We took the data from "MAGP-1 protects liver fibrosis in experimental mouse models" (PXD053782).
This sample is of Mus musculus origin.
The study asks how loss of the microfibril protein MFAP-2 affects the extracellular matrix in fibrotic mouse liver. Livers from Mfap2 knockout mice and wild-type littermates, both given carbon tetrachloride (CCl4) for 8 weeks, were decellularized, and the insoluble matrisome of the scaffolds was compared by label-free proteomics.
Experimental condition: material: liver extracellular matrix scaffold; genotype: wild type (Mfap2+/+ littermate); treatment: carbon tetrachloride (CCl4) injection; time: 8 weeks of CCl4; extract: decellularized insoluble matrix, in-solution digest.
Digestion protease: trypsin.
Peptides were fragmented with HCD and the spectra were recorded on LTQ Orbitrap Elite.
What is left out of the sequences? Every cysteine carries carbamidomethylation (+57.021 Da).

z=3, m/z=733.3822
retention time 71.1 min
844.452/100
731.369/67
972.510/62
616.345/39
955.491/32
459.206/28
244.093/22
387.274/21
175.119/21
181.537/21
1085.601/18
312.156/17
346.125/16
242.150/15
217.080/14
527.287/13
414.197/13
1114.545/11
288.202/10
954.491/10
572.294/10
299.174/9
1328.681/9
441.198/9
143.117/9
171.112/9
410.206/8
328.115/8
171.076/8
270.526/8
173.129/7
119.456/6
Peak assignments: y1 +R (175.12); y2 +L (288.20); y3 +V (387.27); y5 +ND (616.35); y6 +D (731.37); y7 +L (844.45); y8 +Q (972.51); y9 +L (1085.60); y11 +DQ (1328.68); b4 (459.21); b5 +L (572.29); y8-H2O (954.49); y8-NH3 (955.49); b3-H2O (312.16); b4-H2O (441.20); a2 (173.13); int GL-CO (143.12); int GL (171.11); int SE (217.08); int LQ (242.15); int DQ (244.09); int LQG (299.17); int SEE-H2O (328.12); int SEE (346.13); int QGLD (414.20)
First choice: LSEELQGLDQLQLDNDVLR
Confidence: secure, 99%
Mass error: +1.0 ppm | Bonds covered: 11 of 18 | Source protein: Upstream stimulatory factor 1 (Usf1, Q61069) | Position in protein: 261-279 | Protein's organism: Mus musculus | Stretches of unproven order: L1-E4, Q6-L8, D9-Q10, N15-D16